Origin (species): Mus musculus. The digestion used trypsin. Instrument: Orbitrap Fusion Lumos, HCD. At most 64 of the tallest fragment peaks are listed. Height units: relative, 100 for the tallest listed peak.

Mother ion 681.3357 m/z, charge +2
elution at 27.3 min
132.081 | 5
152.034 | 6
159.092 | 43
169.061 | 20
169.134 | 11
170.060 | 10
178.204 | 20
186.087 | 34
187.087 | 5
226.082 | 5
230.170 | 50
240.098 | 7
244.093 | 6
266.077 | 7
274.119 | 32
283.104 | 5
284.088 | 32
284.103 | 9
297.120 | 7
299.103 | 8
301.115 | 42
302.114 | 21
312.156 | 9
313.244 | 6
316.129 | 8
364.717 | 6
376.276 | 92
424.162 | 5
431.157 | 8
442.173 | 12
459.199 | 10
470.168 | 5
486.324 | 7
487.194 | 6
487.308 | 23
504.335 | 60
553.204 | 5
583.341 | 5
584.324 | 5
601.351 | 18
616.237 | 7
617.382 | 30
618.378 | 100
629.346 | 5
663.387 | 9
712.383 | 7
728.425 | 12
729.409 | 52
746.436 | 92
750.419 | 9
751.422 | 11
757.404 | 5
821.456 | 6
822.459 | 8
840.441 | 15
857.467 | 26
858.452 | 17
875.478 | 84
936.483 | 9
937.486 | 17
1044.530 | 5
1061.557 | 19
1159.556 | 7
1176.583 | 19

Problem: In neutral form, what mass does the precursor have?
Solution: 1360.657 Da, which is the difference m/z − 1.00728 multiplied by 2.

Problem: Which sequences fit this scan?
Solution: GQDWEQNQK(tmt) [0.99]

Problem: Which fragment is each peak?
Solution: 376.276 = y1, 504.335 = y2, 618.378 = y3, 746.436 = y4, 875.478 = y5, 1061.557 = y6, 1176.583 = y7, 186.087 = b2, 301.115 = b3, 487.194 = b4, 616.237 = b5, 486.324 = y2-H2O, 487.308 = y2-NH3, 601.351 = y3-NH3, 728.425 = y4-H2O, 729.409 = y4-NH3, 857.467 = y5-H2O, 858.452 = y5-NH3, 1044.530 = y6-NH3, 1159.556 = y7-NH3, 169.061 = b2-NH3, 283.104 = b3-H2O, 284.088 = b3-NH3, 470.168 = b4-NH3, 459.199 = a4, 244.093 = int QD, 274.119 = int DW-CO, 302.114 = int DW, 316.129 = int WE, 431.157 = int DWE, 159.092 = imm. W, 230.170 = intact tag

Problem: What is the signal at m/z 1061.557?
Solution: That peak, m/z 1061.557, is y6: the last 6 residues (WEQNQK), charge 1+.

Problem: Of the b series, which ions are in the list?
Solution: b2, b3, b4 and b5.